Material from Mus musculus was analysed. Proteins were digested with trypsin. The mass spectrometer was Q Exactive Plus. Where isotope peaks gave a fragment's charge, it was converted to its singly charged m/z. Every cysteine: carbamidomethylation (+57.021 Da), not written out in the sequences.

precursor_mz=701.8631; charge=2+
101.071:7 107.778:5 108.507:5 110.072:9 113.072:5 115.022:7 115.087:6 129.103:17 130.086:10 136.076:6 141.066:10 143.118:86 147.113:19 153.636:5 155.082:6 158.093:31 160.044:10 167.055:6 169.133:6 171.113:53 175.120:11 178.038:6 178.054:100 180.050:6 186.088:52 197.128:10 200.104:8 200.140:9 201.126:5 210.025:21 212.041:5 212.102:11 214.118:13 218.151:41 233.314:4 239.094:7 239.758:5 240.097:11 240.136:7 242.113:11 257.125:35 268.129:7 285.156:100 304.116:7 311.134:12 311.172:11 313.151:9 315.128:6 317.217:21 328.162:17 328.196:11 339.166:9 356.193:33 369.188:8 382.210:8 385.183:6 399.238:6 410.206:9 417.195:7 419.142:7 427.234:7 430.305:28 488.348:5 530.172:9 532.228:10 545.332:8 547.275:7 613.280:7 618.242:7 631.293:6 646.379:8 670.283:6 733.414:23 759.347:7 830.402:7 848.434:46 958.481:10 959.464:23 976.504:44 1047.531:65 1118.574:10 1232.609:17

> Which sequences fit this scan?
AVNAAQDSTDLVAK
Probability: 99%

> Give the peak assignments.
{"y1": 147.113, "y2": 218.151, "y3": 317.217, "y4": 430.305, "y5": 545.332, "y6": 646.379, "y7": 733.414, "y8": 848.434, "y9": 976.504, "y10": 1047.531, "y11": 1118.574, "y12": 1232.609, "b2": 171.113, "b3": 285.156, "b4": 356.193, "b5": 427.234, "y1-H2O": 129.103, "y1-NH3": 130.086, "y2-H2O": 200.140, "y2-NH3": 201.126, "y9-H2O": 958.481, "y9-NH3": 959.464, "b3-NH3": 268.129, "b4-NH3": 339.166, "b5-NH3": 410.206, "a2": 143.118, "a4": 328.196, "a5": 399.238, "internal-NA-CO": 158.093, "internal-NA": 186.088, "internal-AQ": 200.104, "internal-VN": 214.118, "internal-NAA": 257.125, "internal-DST": 304.116, "internal-AQD": 315.128, "internal-NAAQ": 385.183, "internal-DSTD": 419.142, "imm Q": 101.071}

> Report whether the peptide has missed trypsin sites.
None.

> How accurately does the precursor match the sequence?
The error is +1.2 ppm relative to the theoretical m/z of 701.8623.

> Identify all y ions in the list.
y1, y2, y3, y4, y5, y6, y7, y8, y9, y10, y11 and y12.